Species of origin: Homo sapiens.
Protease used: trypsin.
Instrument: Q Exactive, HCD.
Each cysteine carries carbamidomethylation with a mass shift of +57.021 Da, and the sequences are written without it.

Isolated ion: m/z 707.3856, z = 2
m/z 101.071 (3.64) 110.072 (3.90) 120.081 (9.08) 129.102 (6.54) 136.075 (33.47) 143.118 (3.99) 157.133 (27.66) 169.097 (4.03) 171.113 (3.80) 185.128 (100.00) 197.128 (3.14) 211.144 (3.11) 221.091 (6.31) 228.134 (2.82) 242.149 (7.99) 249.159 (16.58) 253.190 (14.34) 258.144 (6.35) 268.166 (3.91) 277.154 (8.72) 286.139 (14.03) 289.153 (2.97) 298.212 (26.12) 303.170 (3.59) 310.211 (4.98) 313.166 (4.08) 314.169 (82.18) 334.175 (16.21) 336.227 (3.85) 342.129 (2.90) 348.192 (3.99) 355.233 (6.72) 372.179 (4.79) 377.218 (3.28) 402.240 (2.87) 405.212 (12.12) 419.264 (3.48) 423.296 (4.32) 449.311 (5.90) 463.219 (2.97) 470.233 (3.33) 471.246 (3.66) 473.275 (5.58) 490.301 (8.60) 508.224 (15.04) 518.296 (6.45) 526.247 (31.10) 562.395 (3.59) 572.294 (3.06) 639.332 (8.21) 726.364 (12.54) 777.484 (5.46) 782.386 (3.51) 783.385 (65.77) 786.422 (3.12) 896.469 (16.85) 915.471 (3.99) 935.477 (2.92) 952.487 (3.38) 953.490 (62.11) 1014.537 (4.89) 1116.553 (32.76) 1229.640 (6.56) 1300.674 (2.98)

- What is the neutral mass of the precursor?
  The calculation (m/z − 1.00728) × 2 returns 1412.757 Da.

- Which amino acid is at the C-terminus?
  Arginine, written R.

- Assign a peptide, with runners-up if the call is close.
  IALYGLGSIPDER(+10.01) - confident

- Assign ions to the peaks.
  314.169  y2
526.247  y4
639.332  y5
726.364  y6
783.385  y7
896.469  y8
953.490  y9
1116.553  y10
1300.674  y12
185.128  b2
298.212  b3
518.296  b5
1229.640  b12
935.477  y9-H2O
157.133  a2
490.301  a5
143.118  GL-CO internal
171.113  GL internal
211.144  IP internal
221.091  YG internal
228.134  GLG internal
249.159  LY-CO internal
258.144  LGS internal
277.154  LY internal
334.175  LYG internal
342.129  PDE internal
348.192  ALY internal
405.212  ALYG internal
136.075  immonium Y